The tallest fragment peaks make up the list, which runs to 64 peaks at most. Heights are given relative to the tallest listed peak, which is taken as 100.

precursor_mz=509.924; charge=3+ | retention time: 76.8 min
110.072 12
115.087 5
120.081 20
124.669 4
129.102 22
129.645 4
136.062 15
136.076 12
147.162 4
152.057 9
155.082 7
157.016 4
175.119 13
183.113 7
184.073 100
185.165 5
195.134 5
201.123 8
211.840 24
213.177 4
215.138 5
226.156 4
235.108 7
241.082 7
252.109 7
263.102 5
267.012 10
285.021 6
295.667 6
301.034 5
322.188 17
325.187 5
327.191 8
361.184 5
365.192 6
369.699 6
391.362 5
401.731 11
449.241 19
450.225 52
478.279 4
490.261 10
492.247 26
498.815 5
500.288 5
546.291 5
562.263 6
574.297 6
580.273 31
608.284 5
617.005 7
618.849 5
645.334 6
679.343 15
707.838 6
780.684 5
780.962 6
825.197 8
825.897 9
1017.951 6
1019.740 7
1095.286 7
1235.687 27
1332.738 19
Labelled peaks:
  175.119 y1 +R
  322.188 y2 +F
  580.273 y4 +EE
  679.343 y5 +V
  707.838 y12 2+
  365.192 b4
  478.279 b5 +L
  361.184 b7 2+ +DQ
  562.263 y4-H2O
  110.072 Imm-H
  120.081 Imm-F
Leading candidate: LGGHLDQQVEEFR
ID confidence: 99%
Mods: none
Formula: C66H102N20O22
Explained intensity: 19%
Cleavages seen: 8 of 12
Species: Homo sapiens
Observed mass: 1526.750 Da
Specificity: one end was not made by the enzyme

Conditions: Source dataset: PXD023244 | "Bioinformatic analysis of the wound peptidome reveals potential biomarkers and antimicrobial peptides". Sample species: Homo sapiens. Experimental condition: material: wound fluid; method: Q Exactive HF-X, label free, data-dependent acquisition. The enzyme used for digestion was trypsin.